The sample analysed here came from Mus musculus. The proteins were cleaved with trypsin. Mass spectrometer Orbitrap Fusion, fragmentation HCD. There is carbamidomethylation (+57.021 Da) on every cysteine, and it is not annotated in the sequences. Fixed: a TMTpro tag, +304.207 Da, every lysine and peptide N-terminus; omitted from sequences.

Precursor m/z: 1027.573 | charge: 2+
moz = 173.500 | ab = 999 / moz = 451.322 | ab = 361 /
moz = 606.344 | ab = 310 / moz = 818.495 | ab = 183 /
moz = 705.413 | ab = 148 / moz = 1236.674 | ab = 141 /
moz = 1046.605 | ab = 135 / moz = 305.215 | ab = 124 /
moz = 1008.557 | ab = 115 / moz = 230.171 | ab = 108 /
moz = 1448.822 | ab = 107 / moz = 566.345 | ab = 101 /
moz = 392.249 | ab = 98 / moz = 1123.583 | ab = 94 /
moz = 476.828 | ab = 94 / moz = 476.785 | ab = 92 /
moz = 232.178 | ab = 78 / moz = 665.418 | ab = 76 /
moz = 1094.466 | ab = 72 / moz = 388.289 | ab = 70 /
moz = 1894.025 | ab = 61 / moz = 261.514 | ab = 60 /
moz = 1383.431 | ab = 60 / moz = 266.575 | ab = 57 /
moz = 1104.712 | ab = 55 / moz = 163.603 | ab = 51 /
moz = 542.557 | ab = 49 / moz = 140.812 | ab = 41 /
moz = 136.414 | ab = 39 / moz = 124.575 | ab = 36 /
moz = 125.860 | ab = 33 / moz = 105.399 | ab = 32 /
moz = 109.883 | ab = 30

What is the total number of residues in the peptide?
13 residues.

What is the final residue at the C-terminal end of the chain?
K = lysine.

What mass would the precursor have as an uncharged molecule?
2053.131 Da [(m/z − 1.00728) × 2].

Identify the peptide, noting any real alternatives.
SVDVILDDDLVDK [90%]

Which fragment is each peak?
451.322 -> y1 | 606.344 -> b3 | 818.495 -> b5 | 705.413 -> b4 | 1236.674 -> y8 | 1046.605 -> b7 | 305.215 -> cleaved tag | 1008.557 -> y6 | 1448.822 -> y10 | 566.345 -> y2 | 392.249 -> b1 | 1123.583 -> y7 | 665.418 -> y3

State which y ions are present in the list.
y1, y2, y3, y6, y7, y8 and y10.